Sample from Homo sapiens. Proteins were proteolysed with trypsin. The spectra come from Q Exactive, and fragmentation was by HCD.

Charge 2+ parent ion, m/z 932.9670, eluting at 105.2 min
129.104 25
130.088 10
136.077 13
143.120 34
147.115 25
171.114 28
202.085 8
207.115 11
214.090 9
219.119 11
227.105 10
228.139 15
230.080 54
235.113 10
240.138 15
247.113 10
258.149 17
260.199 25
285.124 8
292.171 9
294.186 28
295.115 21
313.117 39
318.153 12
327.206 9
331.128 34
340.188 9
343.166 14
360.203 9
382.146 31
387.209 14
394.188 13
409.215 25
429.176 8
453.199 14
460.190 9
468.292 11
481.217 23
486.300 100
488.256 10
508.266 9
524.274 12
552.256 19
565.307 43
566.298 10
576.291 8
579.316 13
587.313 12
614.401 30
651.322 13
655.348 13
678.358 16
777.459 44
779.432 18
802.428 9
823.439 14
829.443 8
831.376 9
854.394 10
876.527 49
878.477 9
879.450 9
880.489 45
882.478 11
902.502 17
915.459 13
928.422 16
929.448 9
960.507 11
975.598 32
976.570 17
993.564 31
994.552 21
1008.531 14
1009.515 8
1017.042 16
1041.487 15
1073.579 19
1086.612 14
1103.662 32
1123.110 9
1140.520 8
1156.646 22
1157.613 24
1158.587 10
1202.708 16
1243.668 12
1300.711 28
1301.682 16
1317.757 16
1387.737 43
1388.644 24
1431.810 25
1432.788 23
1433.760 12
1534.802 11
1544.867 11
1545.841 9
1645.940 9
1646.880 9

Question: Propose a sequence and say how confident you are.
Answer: DNTFSGSYITTIGVDFK
Confidence in the match: 0.99
Competing matches: none close

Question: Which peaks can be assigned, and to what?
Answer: 147.115 y1 | 294.186 y2 | 409.215 y3 | 565.307 y5 | 779.432 y7 | 880.489 y8 | 993.564 y9 | 1156.646 y10 | 1243.668 y11 | 1300.711 y12 | 1387.737 y13 | 1534.802 y14 | 230.080 b2 | 331.128 b3 | 129.104 y1-H2O | 130.088 y1-NH3 | 313.117 b3-H2O | 460.190 b4-H2O | 202.085 a2 | 136.077 immonium Y

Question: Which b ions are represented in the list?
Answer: b2 and b3.

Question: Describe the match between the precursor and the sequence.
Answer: Theoretical m/z = 932.9518, thus error = +16.3 ppm.